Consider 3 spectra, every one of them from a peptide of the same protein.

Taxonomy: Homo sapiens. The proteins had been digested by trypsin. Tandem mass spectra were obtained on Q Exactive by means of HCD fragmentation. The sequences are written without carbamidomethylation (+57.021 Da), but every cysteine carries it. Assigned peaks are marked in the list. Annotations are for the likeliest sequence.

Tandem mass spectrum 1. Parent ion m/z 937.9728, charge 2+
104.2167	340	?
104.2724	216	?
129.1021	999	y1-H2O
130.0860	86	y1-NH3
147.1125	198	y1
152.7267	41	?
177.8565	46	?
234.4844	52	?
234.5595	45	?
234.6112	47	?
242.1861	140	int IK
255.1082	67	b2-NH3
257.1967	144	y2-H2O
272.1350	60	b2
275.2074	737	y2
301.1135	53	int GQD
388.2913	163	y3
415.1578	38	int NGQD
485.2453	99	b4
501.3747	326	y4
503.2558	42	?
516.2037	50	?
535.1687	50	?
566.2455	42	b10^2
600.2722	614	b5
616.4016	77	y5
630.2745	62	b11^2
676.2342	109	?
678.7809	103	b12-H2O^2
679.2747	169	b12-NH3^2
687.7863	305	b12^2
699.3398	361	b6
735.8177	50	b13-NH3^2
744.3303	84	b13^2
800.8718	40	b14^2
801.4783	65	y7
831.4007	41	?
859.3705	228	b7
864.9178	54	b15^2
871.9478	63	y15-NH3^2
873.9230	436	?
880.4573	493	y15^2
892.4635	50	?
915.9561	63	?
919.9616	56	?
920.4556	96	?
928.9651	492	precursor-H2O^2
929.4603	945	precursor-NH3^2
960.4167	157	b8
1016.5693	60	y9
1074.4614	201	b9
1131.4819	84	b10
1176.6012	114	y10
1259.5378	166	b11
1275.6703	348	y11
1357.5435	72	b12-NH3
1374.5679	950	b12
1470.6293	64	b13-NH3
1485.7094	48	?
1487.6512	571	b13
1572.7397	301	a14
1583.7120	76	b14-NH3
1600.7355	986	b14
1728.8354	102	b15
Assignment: DRVNDVCTNGQDLIKK (almost certain)

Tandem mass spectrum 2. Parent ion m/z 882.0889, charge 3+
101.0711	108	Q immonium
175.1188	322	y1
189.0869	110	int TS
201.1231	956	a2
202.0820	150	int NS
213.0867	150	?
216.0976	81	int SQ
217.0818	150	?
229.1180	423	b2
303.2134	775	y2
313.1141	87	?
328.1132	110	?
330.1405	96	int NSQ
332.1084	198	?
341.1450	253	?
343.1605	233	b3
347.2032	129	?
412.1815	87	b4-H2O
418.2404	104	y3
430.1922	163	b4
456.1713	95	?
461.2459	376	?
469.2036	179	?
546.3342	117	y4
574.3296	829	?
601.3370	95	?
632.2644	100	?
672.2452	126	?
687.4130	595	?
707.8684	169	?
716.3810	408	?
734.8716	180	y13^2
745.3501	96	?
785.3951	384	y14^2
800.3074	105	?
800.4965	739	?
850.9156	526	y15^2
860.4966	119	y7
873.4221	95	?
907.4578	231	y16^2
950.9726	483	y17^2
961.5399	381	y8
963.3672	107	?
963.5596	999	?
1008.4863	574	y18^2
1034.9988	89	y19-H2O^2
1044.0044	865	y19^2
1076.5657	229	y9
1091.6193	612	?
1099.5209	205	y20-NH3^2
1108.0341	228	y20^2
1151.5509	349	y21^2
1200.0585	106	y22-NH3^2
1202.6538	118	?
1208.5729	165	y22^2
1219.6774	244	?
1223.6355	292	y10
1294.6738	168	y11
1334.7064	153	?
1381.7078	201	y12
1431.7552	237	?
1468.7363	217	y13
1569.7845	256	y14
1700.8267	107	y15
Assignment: DLNSQADSLMTSSAFDTSQVKDKR (almost certain)
Probably co-isolated: SEDPDQQYLILNTAR (2+, m/z 881.93): 217.0818 -> b2; 332.1084 -> b3; 347.2032 -> y3; 461.2459 -> y4; 574.3296 -> y5; 672.2452 -> b6; 687.4130 -> y6; 800.3074 -> b7; 800.4965 -> y7; 963.3672 -> b8; 963.5596 -> y8; 1091.6193 -> y9; 1219.6774 -> y10; 1334.7064 -> y11; 1431.7552 -> y12

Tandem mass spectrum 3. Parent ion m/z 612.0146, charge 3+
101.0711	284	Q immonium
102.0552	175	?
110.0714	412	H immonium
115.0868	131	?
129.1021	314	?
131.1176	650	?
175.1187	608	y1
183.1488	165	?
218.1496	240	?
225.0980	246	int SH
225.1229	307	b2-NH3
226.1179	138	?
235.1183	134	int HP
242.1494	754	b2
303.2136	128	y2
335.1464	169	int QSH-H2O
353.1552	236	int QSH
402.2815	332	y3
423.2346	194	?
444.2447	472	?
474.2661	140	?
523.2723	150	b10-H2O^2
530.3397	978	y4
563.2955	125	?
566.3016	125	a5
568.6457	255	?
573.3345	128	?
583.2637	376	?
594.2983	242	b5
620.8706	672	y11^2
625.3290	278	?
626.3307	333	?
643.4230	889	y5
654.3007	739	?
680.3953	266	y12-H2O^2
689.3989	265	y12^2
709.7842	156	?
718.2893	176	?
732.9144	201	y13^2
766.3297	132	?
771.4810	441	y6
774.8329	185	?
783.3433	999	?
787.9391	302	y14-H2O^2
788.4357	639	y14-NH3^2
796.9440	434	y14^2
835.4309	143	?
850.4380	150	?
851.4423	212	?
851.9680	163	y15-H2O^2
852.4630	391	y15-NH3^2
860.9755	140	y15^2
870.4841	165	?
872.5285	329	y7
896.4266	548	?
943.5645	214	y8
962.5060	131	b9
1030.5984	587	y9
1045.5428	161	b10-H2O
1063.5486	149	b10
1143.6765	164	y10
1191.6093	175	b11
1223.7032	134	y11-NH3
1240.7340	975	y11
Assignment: LQQSHPLSATQIQVKR (almost certain)

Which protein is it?
Spectrin alpha chain, non-erythrocytic 1 (SPTAN1, Q13813).